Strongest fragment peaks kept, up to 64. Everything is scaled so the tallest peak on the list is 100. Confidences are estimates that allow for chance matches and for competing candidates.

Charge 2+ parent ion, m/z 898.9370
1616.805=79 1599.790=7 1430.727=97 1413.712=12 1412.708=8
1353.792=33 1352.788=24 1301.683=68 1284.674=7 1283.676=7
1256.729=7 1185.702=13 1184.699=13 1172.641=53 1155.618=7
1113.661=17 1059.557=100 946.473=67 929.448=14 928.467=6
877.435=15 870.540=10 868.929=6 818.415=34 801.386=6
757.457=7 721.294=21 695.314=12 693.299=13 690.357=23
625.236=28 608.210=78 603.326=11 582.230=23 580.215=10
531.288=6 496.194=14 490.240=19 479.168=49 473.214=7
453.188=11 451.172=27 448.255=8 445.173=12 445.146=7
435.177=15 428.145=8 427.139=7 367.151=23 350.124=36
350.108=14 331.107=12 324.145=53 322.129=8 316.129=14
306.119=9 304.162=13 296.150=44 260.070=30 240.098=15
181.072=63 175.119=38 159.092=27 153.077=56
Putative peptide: [Carbamyl]-HWEEILQQSLWER 99%
Monoisotopic mass: 1795.8642 Da
Error: -2.6 ppm
Matched intensity: 58%
Backbone bonds with an ion: 12 of 12
Protein's organism: Homo sapiens
Observed mass: 1795.859 Da
Residues the ladder does not order: none
Identified fragments:
1616.805=79[y12] 1599.790=7[y12-NH3] 1430.727=97[y11] 1413.712=12[y11-NH3] 1412.708=8[y11-H2O]
1353.792=33[?] 1352.788=24[?] 1301.683=68[y10] 1284.674=7[y10-H2O iso1] 1283.676=7[y10-H2O]
1256.729=7[?] 1185.702=13[?] 1184.699=13[?] 1172.641=53[y9] 1155.618=7[y9-NH3]
1113.661=17[?] 1059.557=100[y8] 946.473=67[y7] 929.448=14[y7-NH3] 928.467=6[y7-H2O]
877.435=15[?] 870.540=10[?] 868.929=6[?] 818.415=34[y6] 801.386=6[y6-NH3]
757.457=7[?] 721.294=21[?] 695.314=12[?] 693.299=13[?] 690.357=23[y5]
625.236=28[b4] 608.210=78[?] 603.326=11[y4] 582.230=23[?] 580.215=10[?]
531.288=6[?] 496.194=14[b3] 490.240=19[y3] 479.168=49[?] 473.214=7[y3-NH3]
453.188=11[?] 451.172=27[?] 448.255=8[?] 445.173=12[internal WEE] 445.146=7[?]
435.177=15[?] 428.145=8[?] 427.139=7[?] 367.151=23[b2] 350.124=36[?]
350.108=14[?] 331.107=12[?] 324.145=53[?] 322.129=8[?] 316.129=14[internal WE]
306.119=9[?] 304.162=13[y2] 296.150=44[?] 260.070=30[?] 240.098=15[?]
181.072=63[b1] 175.119=38[y1] 159.092=27[imm W] 153.077=56[a1]

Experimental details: The sample is from Homo sapiens. Conditions of this sample: clinical group: histologically normal; time: adult; material: CD4+ T cells; extract: basic reversed-phase peptide fractionation; method: basic reversed-phase fractionation, LTQ Orbitrap Elite; fraction: 17. Protease: trypsin. The fragmentation method was HCD.